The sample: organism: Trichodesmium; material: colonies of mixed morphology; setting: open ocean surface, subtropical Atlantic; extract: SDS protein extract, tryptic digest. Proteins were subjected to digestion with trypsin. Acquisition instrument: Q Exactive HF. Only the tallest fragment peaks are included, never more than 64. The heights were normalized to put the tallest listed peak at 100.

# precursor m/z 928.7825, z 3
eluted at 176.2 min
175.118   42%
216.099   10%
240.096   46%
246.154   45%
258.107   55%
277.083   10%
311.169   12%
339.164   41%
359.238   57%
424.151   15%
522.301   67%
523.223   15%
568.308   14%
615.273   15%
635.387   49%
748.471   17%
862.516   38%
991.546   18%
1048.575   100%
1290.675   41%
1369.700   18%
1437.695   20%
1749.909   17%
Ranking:
- EQVFEM(ox)PTGGAAIM(ox)NQGENLLYLAR [0.99]
Mods: oxidation on M6 and oxidation on M14
Formula: C120H190N32O40S2
Share of listed intensity explained: 94%
Bond coverage: 13 of 24
Precursor neutral mass: 2783.326 Da
Residues whose order the peaks leave open: E1-Q2, V3-G9, G10-I13, N15-Q16
Peak annotations:
175.118,y1
216.099,int TGG
240.096,b2-18
246.154,y2
258.107,b2
277.083,int EM(ox)
339.164,b3-18
359.238,y3
424.151,int FEM(ox)
522.301,y4
523.223,int VFEM(ox)
615.273,b5-18
635.387,y5
748.471,y6
862.516,y7
991.546,y8
1048.575,y9
1290.675,y11
1437.695,y12
1749.909,y16